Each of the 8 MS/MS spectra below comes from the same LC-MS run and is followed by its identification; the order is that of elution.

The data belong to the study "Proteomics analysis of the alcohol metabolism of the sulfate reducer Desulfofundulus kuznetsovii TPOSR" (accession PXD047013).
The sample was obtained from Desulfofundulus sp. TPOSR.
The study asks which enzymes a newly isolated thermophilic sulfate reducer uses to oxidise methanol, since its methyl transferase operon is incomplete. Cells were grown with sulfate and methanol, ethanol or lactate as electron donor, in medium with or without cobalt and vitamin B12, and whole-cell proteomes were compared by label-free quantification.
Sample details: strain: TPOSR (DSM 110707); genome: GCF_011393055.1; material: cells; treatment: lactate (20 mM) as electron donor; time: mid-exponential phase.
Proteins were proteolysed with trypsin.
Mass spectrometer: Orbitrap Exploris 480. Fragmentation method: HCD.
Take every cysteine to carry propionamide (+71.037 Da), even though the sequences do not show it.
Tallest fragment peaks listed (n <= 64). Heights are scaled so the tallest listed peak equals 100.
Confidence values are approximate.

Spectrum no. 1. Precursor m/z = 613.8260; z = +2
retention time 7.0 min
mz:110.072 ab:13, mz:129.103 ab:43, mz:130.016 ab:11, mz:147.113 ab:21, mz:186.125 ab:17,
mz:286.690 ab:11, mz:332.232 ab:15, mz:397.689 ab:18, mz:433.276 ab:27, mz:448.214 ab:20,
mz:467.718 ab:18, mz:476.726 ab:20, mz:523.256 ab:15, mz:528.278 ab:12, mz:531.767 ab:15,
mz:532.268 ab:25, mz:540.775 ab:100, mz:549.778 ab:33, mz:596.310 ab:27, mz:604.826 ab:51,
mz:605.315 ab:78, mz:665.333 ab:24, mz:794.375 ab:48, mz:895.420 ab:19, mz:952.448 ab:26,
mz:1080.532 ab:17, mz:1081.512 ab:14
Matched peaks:
mz,ion
147.113,y1 +K
332.232,y3 +GK
433.276,y4 +T
528.278,b4
665.333,b5 +H
794.375,b6 +E
397.689,b6²⁺
895.420,b7 +T
448.214,b7²⁺
952.448,b8 +G
476.726,b8²⁺
1080.532,b9 +K
540.775,b9²⁺
129.103,y1-H2O
467.718,b8-H2O²⁺
531.767,b9-H2O²⁺
532.268,b9-NH3²⁺
604.826,precursor-H2O²⁺
605.315,precursor-NH3²⁺
186.125,int GK
110.072,H immonium
Leading candidate: RWANHETGKK (prob. 0.99)
Monoisotopic mass: 1225.6316 Da; Error: +4.8 ppm; Source protein: Flavorubredoxin (SAMN02745219_01640, A0A1M6G5M6); Location: 239-248

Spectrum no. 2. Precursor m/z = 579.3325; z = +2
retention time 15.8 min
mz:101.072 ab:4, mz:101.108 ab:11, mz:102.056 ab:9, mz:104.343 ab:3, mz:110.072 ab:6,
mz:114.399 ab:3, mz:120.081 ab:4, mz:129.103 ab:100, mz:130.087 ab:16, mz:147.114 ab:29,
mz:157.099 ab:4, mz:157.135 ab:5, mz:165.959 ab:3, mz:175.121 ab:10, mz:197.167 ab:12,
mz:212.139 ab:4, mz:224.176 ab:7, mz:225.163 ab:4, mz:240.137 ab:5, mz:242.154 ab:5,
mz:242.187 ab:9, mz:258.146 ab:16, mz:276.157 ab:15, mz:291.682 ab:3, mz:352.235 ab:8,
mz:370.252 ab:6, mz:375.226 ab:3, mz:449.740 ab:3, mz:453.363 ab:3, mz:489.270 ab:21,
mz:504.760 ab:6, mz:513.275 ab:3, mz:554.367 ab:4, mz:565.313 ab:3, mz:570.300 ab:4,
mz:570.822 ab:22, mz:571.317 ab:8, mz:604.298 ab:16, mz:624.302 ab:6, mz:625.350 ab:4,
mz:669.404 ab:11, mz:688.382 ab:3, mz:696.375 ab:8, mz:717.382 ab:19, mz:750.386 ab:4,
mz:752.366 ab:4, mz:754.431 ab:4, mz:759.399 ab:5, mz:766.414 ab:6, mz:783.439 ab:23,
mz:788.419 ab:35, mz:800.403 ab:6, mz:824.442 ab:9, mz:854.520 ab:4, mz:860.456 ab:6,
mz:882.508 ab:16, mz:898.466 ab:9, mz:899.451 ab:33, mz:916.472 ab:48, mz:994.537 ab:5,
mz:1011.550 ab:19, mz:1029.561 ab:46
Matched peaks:
mz,ion
147.114,y1 +K
276.157,y2 +E
375.226,y3 +V
489.270,y4 +N
604.298,y5 +D
717.382,y6 +L
788.419,y7 +A
916.472,y8 +Q
1029.561,y9 +L
242.187,b2 +KL
370.252,b3 +Q
554.367,b5 +AL
669.404,b6 +D
783.439,b7 +N
882.508,b8 +V
1011.550,b9 +E
129.103,y1-H2O
130.087,y1-NH3
258.146,y2-H2O
898.466,y8-H2O
899.451,y8-NH3
449.740,y8-H2O²⁺
224.176,b2-H2O
225.163,b2-NH3
352.235,b3-H2O
766.414,b7-NH3
101.108,a1
570.822,precursor-NH3²⁺
242.154,int LQ
101.072,Q immonium
102.056,E immonium
Leading candidate: KLQALDNVEK (prob. 0.99)
Monoisotopic mass: 1156.6452 Da; Error: +4.5 ppm; Source protein: Predicted nucleotide-binding protein, sugar kinase/HSP70/actin superfamily (SAMN02745219_03171, A0A1M6LKE8); Location: 142-151

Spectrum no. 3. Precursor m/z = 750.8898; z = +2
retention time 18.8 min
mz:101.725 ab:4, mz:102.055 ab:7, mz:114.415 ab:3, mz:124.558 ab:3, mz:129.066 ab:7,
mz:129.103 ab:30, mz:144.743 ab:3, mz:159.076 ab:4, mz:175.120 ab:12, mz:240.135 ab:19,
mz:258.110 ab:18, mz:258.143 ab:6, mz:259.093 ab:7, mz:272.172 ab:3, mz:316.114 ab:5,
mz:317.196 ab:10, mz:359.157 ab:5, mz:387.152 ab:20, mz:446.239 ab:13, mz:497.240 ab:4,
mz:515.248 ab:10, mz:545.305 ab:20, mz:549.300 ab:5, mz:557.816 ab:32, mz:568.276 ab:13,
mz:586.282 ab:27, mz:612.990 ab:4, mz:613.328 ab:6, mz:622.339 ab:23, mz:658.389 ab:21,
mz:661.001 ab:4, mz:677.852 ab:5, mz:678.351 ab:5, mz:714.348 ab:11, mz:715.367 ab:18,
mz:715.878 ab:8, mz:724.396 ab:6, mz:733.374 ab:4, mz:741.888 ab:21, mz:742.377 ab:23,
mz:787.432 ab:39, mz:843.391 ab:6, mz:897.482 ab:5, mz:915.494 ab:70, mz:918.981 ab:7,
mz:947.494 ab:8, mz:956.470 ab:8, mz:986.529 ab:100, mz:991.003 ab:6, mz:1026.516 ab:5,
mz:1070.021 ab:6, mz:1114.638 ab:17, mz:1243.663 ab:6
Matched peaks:
mz,ion
175.120,y1 +R
317.196,y3 +AA
446.239,y4 +E
545.305,y5 +V
658.389,y6 +I
787.432,y7 +E
915.494,y8 +Q
986.529,y9 +A
1114.638,y10 +K
557.816,y10²⁺
1243.663,y11 +E
622.339,y11²⁺
715.367,y13²⁺ +GE
129.066,b2 +AG
258.110,b3 +E
387.152,b4 +E
515.248,b5 +K
586.282,b6 +A
714.348,b7 +Q
843.391,b8 +E
956.470,b9 +I
897.482,y8-H2O
549.300,y10-NH3²⁺
613.328,y11-H2O²⁺
677.852,y12-H2O²⁺
678.351,y12-NH3²⁺
497.240,b5-H2O
568.276,b6-H2O
359.157,a4
741.888,precursor-H2O²⁺
742.377,precursor-NH3²⁺
259.093,int EE
316.114,int GEE
102.055,E immonium
Leading candidate: AGEEKAQEIVEAAR (prob. 0.99)
Monoisotopic mass: 1499.7580 Da; Error: +4.7 ppm; Source protein: ATP synthase subunit b (atpF, A0A1M6HP03); Location: 85-98

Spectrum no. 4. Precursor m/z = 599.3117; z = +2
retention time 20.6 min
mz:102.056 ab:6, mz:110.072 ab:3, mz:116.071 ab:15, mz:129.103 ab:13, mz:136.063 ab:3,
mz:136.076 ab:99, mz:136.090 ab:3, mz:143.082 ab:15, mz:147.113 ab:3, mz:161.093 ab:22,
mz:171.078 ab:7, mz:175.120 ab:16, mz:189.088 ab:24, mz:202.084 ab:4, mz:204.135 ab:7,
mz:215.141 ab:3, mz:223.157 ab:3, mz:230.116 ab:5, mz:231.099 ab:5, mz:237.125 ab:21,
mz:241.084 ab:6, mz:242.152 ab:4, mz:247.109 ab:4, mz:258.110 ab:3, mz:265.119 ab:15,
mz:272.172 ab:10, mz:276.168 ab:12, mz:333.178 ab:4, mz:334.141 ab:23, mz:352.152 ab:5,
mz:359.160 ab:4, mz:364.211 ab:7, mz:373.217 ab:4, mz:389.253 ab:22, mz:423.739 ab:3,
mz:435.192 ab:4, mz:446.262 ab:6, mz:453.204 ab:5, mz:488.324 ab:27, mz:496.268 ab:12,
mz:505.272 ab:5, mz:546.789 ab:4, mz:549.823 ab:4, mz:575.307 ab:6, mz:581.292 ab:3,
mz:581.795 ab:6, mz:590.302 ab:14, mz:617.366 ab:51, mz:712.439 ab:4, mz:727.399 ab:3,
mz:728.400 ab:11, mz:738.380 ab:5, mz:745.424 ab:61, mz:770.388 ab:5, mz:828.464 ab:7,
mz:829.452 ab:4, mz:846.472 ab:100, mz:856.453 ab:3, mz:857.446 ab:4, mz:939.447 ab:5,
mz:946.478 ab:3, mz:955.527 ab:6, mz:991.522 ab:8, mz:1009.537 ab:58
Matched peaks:
mz,ion
175.120,y1 +R
276.168,y2 +T
389.253,y3 +L
488.324,y4 +V
617.366,y5 +E
745.424,y6 +Q
373.217,y6²⁺
846.472,y7 +T
423.739,y7²⁺
1009.537,y8 +Y
505.272,y8²⁺
189.088,b2 +ST
352.152,b3 +Y
453.204,b4 +T
728.400,y6-NH3
364.211,y6-H2O²⁺
828.464,y7-H2O
829.452,y7-NH3
991.522,y8-H2O
496.268,y8-H2O²⁺
546.789,y9-H2O²⁺
171.078,b2-H2O
334.141,b3-H2O
435.192,b4-H2O
161.093,a2
590.302,precursor-H2O²⁺
215.141,int LT
230.116,int TQ
237.125,int TY-CO
247.109,int TY-H2O
258.110,int QE
265.119,int TY
359.160,int TQE
102.056,E immonium
136.076,Y immonium
Leading candidate: STYTQEVLTR (prob. 0.99)
Monoisotopic mass: 1196.6037 Da; Error: +4.3 ppm

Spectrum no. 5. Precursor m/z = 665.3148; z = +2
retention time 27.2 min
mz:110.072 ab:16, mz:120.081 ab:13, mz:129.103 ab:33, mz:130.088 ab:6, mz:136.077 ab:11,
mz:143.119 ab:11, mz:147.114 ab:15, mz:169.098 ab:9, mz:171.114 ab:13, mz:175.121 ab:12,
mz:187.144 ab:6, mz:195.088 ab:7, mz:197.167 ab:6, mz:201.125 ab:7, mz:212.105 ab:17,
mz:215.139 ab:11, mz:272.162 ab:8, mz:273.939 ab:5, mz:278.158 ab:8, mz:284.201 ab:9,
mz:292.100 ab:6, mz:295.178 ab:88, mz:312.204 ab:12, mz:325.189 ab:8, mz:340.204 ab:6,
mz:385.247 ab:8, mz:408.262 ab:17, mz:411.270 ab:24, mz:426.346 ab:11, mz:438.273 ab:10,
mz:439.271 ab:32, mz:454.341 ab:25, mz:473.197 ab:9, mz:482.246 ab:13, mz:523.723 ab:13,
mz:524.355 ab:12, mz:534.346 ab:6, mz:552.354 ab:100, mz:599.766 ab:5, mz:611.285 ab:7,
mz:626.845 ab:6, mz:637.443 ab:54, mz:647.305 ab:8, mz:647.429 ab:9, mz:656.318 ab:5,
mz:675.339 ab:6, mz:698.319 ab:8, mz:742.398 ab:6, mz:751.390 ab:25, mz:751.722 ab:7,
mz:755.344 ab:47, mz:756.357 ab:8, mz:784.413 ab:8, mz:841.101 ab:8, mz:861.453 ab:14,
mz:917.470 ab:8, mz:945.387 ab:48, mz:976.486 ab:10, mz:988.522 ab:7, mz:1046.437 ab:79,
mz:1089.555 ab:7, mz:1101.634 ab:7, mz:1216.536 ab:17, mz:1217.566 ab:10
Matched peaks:
mz,ion
147.114,y1 +K
945.387,y8
473.197,y8²⁺
1046.437,y9 +T
523.723,y9²⁺
1216.536,y11 +GI
171.114,b2 +LG
284.201,b3 +I
385.247,b4 +T
129.103,y1-H2O
130.088,y1-NH3
599.766,y11-H2O²⁺
143.119,a2
656.318,precursor-H2O²⁺
272.162,int GIT
120.081,F immonium
Leading candidate: LGITCGSEGFM[Oxidation]K (prob. 0.90)
Monoisotopic mass: 1328.6105 Da; Error: +3.4 ppm; Source protein: Heterodisulfide reductase subunit A (SAMN02745219_03294, A0A1M6M178); Location: 526-537

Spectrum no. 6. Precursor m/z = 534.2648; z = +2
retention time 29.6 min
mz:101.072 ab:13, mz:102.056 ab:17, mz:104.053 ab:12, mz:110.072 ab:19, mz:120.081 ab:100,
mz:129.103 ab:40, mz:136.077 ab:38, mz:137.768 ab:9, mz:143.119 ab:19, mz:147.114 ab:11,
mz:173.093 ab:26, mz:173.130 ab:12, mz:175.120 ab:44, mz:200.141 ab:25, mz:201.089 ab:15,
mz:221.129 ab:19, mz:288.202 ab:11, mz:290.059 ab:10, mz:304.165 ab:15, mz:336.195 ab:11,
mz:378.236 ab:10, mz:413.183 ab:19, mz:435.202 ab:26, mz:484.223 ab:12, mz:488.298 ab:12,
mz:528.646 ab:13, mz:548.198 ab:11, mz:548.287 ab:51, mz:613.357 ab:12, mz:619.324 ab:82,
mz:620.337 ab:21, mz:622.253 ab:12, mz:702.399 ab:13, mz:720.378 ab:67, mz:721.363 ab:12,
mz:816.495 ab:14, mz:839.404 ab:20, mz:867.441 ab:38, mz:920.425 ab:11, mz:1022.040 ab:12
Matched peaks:
mz,ion
175.120,y1 +R
304.165,y2 +E
435.202,y3 +M
548.287,y4 +L
619.324,y5 +A
720.378,y6 +T
867.441,y7 +F
201.089,b2 +EA
102.056,a1
173.093,a2
104.053,M immonium
120.081,F immonium
Leading candidate: EAFTALMER (prob. 0.99)
Monoisotopic mass: 1066.5117 Da; Error: +3.1 ppm; Source protein: EcsC protein family protein (SAMN02745219_03442, A0A1M6MHT5); Location: 135-143

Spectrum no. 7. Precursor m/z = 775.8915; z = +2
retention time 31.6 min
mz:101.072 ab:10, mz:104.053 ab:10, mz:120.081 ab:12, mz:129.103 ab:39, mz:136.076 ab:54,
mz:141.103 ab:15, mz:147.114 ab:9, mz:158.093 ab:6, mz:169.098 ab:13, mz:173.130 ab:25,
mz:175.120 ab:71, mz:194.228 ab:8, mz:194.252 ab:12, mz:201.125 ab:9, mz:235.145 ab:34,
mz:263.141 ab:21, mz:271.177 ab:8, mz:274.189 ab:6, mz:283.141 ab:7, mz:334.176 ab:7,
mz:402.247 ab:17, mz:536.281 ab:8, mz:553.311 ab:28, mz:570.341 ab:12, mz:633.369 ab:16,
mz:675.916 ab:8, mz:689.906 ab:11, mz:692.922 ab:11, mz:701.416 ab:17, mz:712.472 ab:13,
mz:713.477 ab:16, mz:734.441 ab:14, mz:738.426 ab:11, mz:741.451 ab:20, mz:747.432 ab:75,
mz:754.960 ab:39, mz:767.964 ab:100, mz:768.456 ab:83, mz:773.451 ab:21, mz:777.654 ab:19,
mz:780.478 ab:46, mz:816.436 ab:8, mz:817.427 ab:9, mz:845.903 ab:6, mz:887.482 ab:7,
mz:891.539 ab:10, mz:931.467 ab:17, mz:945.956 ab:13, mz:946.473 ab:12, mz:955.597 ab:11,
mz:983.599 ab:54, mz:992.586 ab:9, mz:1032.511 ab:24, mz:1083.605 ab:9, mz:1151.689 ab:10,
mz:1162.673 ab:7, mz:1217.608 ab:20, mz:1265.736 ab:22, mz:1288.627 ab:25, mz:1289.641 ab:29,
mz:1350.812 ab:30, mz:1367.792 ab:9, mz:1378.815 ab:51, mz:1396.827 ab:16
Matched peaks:
mz,ion
175.120,y1 +R
274.189,y2 +V
402.247,y3 +Q
701.416,y5 +WL
816.436,y6 +D
931.467,y7 +D
1032.511,y8 +T
1217.608,y10 +GQ
1288.627,y11 +A
263.141,b2 +VY
334.176,b3 +A
158.093,y1-NH3
235.145,a2
101.072,Q immonium
136.076,Y immonium
1289.641,y11 13C
Leading candidate: VYAGQTDDWLQVR (prob. 0.99)
Monoisotopic mass: 1549.7525 Da; Error: +10.3 ppm; Source protein: Repressor LexA (SAMN02745219_02861, A0A1M6KEX5); Location: 220-232

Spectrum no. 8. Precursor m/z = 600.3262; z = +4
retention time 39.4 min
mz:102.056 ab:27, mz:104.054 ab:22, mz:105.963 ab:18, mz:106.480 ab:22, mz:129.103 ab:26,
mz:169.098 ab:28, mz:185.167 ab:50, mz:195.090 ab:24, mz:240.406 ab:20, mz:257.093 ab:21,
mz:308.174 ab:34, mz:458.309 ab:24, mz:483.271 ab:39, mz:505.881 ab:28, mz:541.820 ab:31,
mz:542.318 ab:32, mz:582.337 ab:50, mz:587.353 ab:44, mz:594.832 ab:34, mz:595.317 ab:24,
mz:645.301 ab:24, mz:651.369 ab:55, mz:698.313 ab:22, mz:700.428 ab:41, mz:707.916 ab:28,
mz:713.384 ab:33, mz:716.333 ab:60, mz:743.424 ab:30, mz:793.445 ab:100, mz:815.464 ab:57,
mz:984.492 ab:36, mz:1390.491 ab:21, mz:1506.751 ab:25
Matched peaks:
mz,ion
483.271,y5
582.337,y6 +V
713.384,y7 +M
984.492,y10 +AAE
195.090,b2 +GH
308.174,b3 +I
594.832,b12²⁺
651.369,b13²⁺ +L
707.916,b14²⁺ +L
743.424,b15²⁺ +A
129.103,y1-H2O
102.056,E immonium
104.054,M immonium
Leading candidate: GHIPEKDGILAGLLAAEMVAAHGK (prob. 0.90)
Monoisotopic mass: 2397.2838 Da; Error: -3.4 ppm; Source protein: Phosphoglucomutase (SAMN02745219_02185, A0A1M6I1P1); Location: 344-367